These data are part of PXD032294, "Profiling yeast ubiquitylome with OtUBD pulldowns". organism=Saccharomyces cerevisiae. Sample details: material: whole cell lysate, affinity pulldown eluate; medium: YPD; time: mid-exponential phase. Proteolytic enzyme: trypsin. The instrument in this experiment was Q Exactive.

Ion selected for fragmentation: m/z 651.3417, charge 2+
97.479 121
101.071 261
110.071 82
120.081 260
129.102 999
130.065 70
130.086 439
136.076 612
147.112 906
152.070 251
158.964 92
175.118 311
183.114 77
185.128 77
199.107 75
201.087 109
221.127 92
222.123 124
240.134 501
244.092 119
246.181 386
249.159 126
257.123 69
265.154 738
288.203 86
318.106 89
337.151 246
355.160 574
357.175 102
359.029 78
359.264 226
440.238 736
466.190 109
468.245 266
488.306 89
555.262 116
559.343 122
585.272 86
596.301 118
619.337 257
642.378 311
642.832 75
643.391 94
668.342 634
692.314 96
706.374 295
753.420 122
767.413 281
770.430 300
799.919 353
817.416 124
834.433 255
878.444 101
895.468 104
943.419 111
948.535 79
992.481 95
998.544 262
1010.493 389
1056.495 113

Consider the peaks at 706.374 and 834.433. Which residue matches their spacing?
The match is glutamine (Q): gap 128.059, residue mass 128.059.

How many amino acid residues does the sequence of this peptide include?
11 amino acid residues.

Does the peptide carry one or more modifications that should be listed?
Yes, this peptide carries cyclisation to pyroglutamate on the N-terminus and oxidation on M6.

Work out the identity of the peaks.
147.112,y1 +K
246.181,y2 +V
359.264,y3 +L
488.306,y4 +E
559.343,y5 +A
706.374,y6 +M(+15.99)
834.433,y7 +Q
240.134,b2 +(-17.03)-QK
355.160,b3 +D
468.245,b4 +L
596.301,b5 +Q
943.419,b8 +M(+15.99)AE
1056.495,b9 +L
129.102,y1-H2O
130.086,y1-NH3
642.378,y6-CH4SO
817.416,y7-NH3
998.544,y9-CH4SO
222.123,b2-H2O
337.151,b3-H2O
619.337,precursor-CH4SO²⁺
642.832,precursor-NH3²⁺
357.175,internal DLQ
101.071,Q immonium

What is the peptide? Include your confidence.
(-17.03)-QKDLQM(+15.99)AELVK - very strong, 99%

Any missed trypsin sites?
Yes, 1: after K2.

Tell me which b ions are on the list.
b2, b3, b4, b5, b8 and b9.

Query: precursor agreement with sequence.
Computed m/z 651.3421, giving -0.6 ppm error.

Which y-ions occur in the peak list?
y1, y2, y3, y4, y5, y6 and y7.